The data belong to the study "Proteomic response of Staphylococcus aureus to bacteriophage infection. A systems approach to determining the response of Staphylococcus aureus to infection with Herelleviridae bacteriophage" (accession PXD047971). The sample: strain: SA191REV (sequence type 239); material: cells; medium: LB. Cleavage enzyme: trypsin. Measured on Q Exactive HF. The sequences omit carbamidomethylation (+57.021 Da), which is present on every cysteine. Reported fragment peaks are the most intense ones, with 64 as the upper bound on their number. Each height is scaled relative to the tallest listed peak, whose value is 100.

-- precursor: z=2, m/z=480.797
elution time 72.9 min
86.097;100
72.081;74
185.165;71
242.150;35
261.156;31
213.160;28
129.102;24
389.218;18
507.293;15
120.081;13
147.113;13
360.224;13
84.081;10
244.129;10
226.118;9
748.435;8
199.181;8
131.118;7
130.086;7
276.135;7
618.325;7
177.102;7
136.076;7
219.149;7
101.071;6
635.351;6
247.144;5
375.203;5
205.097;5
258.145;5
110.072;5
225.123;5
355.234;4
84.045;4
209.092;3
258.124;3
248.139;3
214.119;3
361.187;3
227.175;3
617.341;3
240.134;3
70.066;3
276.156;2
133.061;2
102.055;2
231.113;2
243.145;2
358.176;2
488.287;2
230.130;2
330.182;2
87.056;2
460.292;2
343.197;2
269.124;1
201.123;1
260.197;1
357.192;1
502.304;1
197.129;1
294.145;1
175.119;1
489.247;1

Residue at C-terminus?
K, that is, lysine.

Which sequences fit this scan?
VLLQFVNK
Match confidence: 99%

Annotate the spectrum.
ion	m/z
immonium L/I	86.097
immonium V	72.081
a2	185.165
int. LQ	242.150
y2	261.156
b2	213.160
y1-18	129.102
int. LQF	389.218
y4	507.293
immonium F	120.081
y1	147.113
y3	360.224
immonium K-17	84.081
y2-17	244.129
y6	748.435
int. LL-28	199.181
y1-17	130.086
int. QF	276.135
y5-17	618.325
int. FV-28	219.149
immonium Q	101.071
y5	635.351
int. FV	247.144
int. QFV	375.203
int. LLQ	355.234
immonium Q-17	84.045
int. QF-28	248.139
int. VN	214.119
int. FVN	361.187
int. LL	227.175
y2-18	243.145
int. LQFV	488.287
immonium N	87.056
y3-17	343.197
int. LLQF	502.304
int. QFVN	489.247

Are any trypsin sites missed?
None present.